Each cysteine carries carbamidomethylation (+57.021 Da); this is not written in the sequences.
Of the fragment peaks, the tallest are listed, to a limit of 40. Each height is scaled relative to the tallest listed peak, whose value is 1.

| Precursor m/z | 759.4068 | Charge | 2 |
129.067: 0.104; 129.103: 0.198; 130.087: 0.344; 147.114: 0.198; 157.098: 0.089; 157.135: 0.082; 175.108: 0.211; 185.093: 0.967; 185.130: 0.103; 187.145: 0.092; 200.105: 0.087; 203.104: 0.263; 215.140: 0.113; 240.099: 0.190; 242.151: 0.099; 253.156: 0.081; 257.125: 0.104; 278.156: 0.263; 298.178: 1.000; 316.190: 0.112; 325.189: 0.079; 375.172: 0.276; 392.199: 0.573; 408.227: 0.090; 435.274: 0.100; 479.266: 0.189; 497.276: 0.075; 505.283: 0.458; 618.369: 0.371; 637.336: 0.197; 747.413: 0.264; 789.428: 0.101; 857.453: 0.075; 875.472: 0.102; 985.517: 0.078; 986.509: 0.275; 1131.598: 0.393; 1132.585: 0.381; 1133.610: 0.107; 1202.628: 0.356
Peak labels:
147.11 y1
278.16 y2
392.20 y3
505.28 y4
618.37 y5
747.41 y6
875.47 y7
1131.60 y10
1202.63 y11
203.10 b2
316.19 b3
129.10 y1-H2O
130.09 y1-NH3
375.17 y3-NH3
985.52 y8-H2O
986.51 y8-NH3
185.09 b2-H2O
298.18 b3-H2O
497.28 b6-H2O
175.11 a2
129.07 internal-AG
157.14 internal-LA-CO
185.13 internal-LA
187.15 internal-TL-CO
200.11 internal-AQ
215.14 internal-TL
242.15 internal-LAG
257.13 internal-QQ
Best candidate: TTLAGAQQELLNMK
Est. probability: 99%
Monoisotopic mass: 1516.7919 Da; Share of listed intensity explained: 82%; Bonds covered: 10 of 13; Protein match: Coiled-coil domain-containing protein 107 (CCDC107, Q8WV48); Location: 139-152; Organism: Homo sapiens

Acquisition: The biological source of the sample is Homo sapiens. Fragmented using HCD.